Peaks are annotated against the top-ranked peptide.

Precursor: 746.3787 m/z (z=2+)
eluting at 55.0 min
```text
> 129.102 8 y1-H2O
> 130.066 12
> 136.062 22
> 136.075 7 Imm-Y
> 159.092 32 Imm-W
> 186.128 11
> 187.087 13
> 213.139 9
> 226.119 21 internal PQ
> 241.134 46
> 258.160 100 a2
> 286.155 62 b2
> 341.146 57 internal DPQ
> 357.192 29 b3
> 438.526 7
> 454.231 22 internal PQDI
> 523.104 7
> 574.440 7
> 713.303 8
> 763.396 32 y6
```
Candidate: WVALSGDPQDIYK (strong, 90%)
Modifications: none
Chemical formula: C69H102N16O21
Monoisotopic mass: 1490.7405 Da
Precursor mass error: +1.5 ppm
Neutral mass: 1490.743 Da

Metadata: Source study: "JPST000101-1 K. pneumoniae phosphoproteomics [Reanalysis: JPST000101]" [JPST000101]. The sample under study is from Klebsiella pneumoniae. Sample conditions: extract: phosphopeptide enrichment. Proteins were proteolysed with trypsin. MS/MS acquired on TripleTOF 5600.